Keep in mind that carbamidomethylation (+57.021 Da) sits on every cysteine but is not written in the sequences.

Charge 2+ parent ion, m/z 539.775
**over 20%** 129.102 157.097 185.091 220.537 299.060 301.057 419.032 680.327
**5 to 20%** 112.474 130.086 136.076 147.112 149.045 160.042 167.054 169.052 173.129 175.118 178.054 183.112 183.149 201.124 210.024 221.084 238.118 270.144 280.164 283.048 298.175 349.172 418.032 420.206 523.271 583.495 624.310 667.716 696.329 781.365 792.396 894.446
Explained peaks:
129.102	y1-18
130.086	y1-17
136.076	imm(Y)
147.112	y1
157.097	a2
185.091	b2
280.164	b3-18
298.175	b3
349.172	y3
420.206	y4
680.327	y6
781.365	y7
894.446	y8
Sequences that fit:
#1 SPLTPYASDK (confidence 0.99)
Chemical formula: C48H75N11O17 | Monoisotopic mass: 1077.5342 Da | Share of listed intensity explained: 37% | Bond coverage: 6 of 9 | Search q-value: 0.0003

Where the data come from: Protease for the digest: trypsin. Acquisition instrument: Orbitrap Fusion. Where isotope peaks gave a fragment's charge, it was converted to its singly charged m/z.